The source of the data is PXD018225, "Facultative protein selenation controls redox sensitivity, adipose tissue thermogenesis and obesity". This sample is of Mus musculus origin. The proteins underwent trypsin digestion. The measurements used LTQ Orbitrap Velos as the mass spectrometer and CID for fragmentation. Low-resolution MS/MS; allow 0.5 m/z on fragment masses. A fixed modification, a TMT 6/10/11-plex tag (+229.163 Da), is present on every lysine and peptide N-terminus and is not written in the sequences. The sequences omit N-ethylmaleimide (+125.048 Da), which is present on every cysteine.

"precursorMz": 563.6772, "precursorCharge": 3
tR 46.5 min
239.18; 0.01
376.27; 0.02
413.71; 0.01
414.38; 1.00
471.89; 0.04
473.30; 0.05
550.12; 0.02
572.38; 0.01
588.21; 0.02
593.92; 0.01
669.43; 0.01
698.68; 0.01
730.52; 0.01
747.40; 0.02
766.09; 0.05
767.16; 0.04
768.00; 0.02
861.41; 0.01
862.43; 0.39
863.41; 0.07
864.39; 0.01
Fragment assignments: y1 +K = 376.27, y2 +P = 473.30, y5²⁺ +VRV = 414.38, y6²⁺ +D = 471.89, b5 = 747.40, b6 +D = 862.43, b6 iso1 = 863.41
ID: GIAFEDVRVPK
Match probability: 99%
Mods: only the fixed ones
Calculated mass: 1688.0027 Da
Mass error: +4.2 ppm
Backbone bonds with an ion: 4 of 10
Precursor neutral mass: 1688.010 Da
Order taken from the database: G1-E5, V7-V9